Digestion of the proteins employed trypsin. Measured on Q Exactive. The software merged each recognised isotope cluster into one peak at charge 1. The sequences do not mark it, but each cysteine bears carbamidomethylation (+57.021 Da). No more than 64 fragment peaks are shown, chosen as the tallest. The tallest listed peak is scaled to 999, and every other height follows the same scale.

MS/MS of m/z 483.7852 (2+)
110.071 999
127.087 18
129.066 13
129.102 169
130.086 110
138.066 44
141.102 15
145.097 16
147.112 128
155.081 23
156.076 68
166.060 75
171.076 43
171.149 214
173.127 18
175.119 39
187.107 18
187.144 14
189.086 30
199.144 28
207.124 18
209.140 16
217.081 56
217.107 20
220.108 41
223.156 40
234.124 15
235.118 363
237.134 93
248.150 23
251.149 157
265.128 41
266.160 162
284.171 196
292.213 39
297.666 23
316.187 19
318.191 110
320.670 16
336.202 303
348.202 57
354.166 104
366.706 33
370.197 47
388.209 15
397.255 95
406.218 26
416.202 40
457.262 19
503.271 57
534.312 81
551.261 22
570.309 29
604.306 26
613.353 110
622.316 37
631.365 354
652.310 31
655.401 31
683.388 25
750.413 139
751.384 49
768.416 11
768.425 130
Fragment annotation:
147.112	y1 +K
284.171	y2 +H
397.255	y3 +L
534.312	y4 +H
631.365	y5 +P
316.187	y5++
768.425	y6 +H
199.144	b2 +VV
336.202	b3 +H
570.309	b5 +PH
683.388	b6 +L
129.102	y1-H2O
130.086	y1-NH3
266.160	y2-H2O
318.191	b3-H2O
171.149	a2
655.401	a6
207.124	int HP-CO
209.140	int VH-CO
223.156	int HL-CO
235.118	int HP
237.134	int VH
251.149	int HL
348.202	int PHL
388.209	int HLH
110.071	immonium H
Proposed sequence: VVHPHLHK, secure
Modified residues: none | Share of listed intensity explained: 73% | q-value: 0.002 | Precursor neutral mass: 965.556 Da | Order not fixed by the main ion series: none